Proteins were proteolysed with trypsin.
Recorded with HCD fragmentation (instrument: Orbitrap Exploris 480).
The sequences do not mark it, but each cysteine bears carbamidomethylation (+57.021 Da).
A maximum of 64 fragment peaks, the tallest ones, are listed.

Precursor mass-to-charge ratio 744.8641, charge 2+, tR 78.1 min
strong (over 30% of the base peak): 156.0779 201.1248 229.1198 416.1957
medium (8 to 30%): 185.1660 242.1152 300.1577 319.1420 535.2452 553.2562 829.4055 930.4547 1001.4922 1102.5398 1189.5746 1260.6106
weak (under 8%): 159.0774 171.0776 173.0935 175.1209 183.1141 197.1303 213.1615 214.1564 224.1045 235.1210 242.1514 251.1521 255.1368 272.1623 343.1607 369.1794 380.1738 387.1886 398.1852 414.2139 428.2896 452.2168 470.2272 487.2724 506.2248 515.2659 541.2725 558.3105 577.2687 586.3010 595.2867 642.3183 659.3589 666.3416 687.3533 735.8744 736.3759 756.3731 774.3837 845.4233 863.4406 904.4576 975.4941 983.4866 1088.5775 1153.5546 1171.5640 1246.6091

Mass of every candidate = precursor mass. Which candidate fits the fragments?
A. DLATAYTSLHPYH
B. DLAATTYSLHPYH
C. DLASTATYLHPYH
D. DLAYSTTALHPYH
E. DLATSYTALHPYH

C fits best. Count of matched b and y ions: 11 for A, 11 for B, 16 for C, 11 for D and 12 for E.

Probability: 99%
What each peak is: 201.1248 -> a2; 229.1198 -> b2; 416.1957 -> y3; 156.0779 -> y1; 300.1577 -> b3; 930.4547 -> y7; 1189.5746 -> y10; 1001.4922 -> y8; 535.2452 -> y4-H2O; 1102.5398 -> y9; 319.1420 -> y2; 553.2562 -> y4; 829.4055 -> y6; 1260.6106 -> y11; 666.3416 -> y5; 398.1852 -> y3-H2O; 687.3533 -> y12++; 369.1794 -> b4-H2O; 159.0774 -> internal AS; 515.2659 -> internal TYLH; 235.1210 -> internal HP; 470.2272 -> b5-H2O; 414.2139 -> internal YLH; 387.1886 -> b4; 1171.5640 -> y10-H2O; 272.1623 -> a3; 251.1521 -> internal LH; 595.2867 -> y10++; 983.4866 -> y8-H2O; 173.0935 -> internal TA; 642.3183 -> b7-H2O